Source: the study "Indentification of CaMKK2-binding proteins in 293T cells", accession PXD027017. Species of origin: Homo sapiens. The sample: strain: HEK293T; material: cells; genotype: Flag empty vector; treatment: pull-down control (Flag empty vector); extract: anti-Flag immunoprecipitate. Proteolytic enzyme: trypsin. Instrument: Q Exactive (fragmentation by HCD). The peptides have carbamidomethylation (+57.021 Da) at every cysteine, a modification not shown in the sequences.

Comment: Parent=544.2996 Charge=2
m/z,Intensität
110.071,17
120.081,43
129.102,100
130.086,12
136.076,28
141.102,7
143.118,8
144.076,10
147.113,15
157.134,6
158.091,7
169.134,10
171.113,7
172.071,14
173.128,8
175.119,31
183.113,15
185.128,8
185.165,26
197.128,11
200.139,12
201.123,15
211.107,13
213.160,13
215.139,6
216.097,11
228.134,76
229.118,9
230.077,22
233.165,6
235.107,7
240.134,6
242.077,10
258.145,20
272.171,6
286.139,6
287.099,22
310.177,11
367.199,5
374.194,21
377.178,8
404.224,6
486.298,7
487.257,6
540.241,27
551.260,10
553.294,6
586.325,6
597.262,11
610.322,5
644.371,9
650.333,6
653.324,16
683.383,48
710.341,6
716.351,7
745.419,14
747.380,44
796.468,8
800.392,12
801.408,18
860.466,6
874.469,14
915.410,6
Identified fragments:
* 175.119 = y1
* 404.224 = y4
* 551.260 = y5
* 650.333 = y6
* 747.380 = y7
* 374.194 = y7(2+)
* 860.466 = y8
* 228.134 = b2
* 158.091 = y1-17
* 683.383 = y7-64
* 796.468 = y8-64
* 211.107 = b2-17
* 200.139 = a2
Proposed peptide: LNLPVM[+15.9949]GATR (confidence 99%)
Mods: oxidation on M6
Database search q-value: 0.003
Source protein: Proline/serine-rich coiled-coil protein 1 (PSRC1, Q6PGN9)
Taxon: Homo sapiens
Neutral mass: 1086.585 Da